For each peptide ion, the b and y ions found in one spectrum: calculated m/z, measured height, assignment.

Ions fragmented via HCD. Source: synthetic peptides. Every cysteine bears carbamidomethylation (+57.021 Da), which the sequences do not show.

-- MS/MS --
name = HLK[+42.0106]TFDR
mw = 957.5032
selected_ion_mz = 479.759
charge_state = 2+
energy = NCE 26
- 175.119 ... 32 (y1)
- 251.150 ... 62 (b2)
- 290.146 ... 1 (y2)
- 411.229 ... 7 (y6^2+)
- 421.256 ... 7 (b3)
- 437.214 ... 3 (y3)
- 522.303 ... 3 (b4)
- 538.262 ... 23 (y4)
- 669.372 ... 1 (b5)
- 708.367 ... 100 (y5)
- 784.399 ... 21 (b6)
- 821.452 ... 65 (y6)

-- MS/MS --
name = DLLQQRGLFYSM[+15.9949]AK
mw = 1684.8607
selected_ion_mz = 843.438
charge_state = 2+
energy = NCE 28
- 147.113 ... 4 (y1)
- 218.150 ... 4 (y2)
- 229.118 ... 3 (b2)
- 342.202 ... 1 (b3)
- 365.185 ... 1 (y3)
- 452.217 ... 4 (y4)
- 615.281 ... 3 (y5)
- 672.840 ... 1 (y11^2+)
- 729.382 ... 2 (y12^2+)
- 754.421 ... 4 (b6)
- 762.349 ... 2 (y6)
- 785.924 ... 8 (y13^2+)
- 811.442 ... 100 (b7)
- 924.526 ... 4 (b8)
- 1071.595 ... 4 (b9)
- 1234.658 ... 3 (b10)
- 1321.690 ... 2 (b11)

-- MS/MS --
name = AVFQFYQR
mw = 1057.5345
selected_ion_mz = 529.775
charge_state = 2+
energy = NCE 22
- 171.113 ... 30 (b2)
- 175.119 ... 7 (y1)
- 303.178 ... 6 (y2)
- 318.181 ... 9 (b3)
- 371.188 ... 3 (y5^2+)
- 444.722 ... 100 (y6^2+)
- 446.240 ... 5 (b4)
- 466.241 ... 18 (y3)
- 494.256 ... 5 (y7^2+)
- 593.308 ... 5 (b5)
- 613.309 ... 42 (y4)
- 741.368 ... 27 (y5)
- 756.372 ... 1 (b6)
- 884.430 ... 2 (b7)
- 888.436 ... 51 (y6)

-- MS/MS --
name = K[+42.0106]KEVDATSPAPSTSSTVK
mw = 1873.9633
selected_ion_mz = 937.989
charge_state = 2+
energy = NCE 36
- 147.113 ... 6 (y1)
- 299.208 ... 68 (b2)
- 428.250 ... 55 (b3)
- 434.261 ... 7 (y4)
- 521.293 ... 23 (y5)
- 527.319 ... 18 (b4)
- 622.341 ... 6 (y6)
- 642.346 ... 15 (b5)
- 806.425 ... 100 (y8)
- 877.463 ... 6 (y9)
- 974.515 ... 80 (y10)
- 1061.547 ... 33 (y11)
- 1069.552 ... 15 (b10)
- 1162.595 ... 22 (y12)
- 1233.632 ... 25 (y13)
- 1348.659 ... 16 (y14)
- 1447.728 ... 8 (y15)
- 1576.770 ... 14 (y16)

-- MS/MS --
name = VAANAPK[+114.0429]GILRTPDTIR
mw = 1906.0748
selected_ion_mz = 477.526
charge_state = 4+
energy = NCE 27
- 171.113 ... 21 (b2)
- 175.119 ... 3 (y1)
- 242.150 ... 3 (b3)
- 288.203 ... 1 (y2)
- 301.169 ... 1 (y5^2+)
- 356.193 ... 4 (b4)
- 389.251 ... 7 (y3)
- 427.230 ... 8 (b5)
- 429.743 ... 2 (y7^2+)
- 461.940 ... 2 (y11^3+)
- 486.285 ... 14 (y8^2+)
- 494.291 ... 76 (y12^3+)
- 517.970 ... 26 (y13^3+)
- 524.283 ... 2 (b6)
- 542.827 ... 7 (y9^2+)
- 555.985 ... 16 (y14^3+)
- 571.338 ... 68 (y10^2+)
- 579.664 ... 22 (y15^3+)
- 601.330 ... 4 (y5)
- 603.343 ... 26 (y16^3+)
- 692.407 ... 14 (y11^2+)
- 702.378 ... 1 (y6)
- 740.933 ... 100 (y12^2+)
- 776.452 ... 36 (y13^2+)
- 833.473 ... 16 (y14^2+)

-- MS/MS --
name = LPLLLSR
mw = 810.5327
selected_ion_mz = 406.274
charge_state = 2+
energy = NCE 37
- 175.119 ... 21 (y1)
- 211.144 ... 40 (b2)
- 262.151 ... 10 (y2)
- 324.228 ... 12 (b3)
- 349.732 ... 8 (y6^2+)
- 375.235 ... 30 (y3)
- 437.312 ... 2 (b4)
- 488.319 ... 100 (y4)
- 601.403 ... 91 (y5)
- 698.456 ... 29 (y6)